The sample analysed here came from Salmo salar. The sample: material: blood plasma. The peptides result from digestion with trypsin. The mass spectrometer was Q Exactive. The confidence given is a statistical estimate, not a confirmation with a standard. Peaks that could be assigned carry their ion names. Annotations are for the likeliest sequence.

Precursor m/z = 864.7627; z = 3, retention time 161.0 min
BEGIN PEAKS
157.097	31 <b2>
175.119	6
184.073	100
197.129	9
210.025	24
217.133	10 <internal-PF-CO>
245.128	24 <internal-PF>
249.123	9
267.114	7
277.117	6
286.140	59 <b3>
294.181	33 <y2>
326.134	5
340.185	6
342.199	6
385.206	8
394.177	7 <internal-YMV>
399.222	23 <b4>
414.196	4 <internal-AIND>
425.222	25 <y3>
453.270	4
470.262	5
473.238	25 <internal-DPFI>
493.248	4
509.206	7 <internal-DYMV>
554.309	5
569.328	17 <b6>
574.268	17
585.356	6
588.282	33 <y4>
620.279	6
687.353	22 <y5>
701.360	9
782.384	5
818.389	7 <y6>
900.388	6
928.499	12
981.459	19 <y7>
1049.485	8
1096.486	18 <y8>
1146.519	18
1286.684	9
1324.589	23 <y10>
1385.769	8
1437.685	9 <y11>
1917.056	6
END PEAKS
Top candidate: GVEIVAINDPFIDLDYMVYMFK
ID confidence: confident, 99%
Not ruled out: none
Mods: none; Chemical formula: C122H182N24O34S2; Theoretical neutral mass: 2591.2692 Da; Mass error: -1.1 ppm; Matched intensity: 56%; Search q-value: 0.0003; Measured neutral mass: 2591.266 Da; Order not shown by the fragments: G1-V2, V5-A6, I7-F11, D13-L14, F21-K22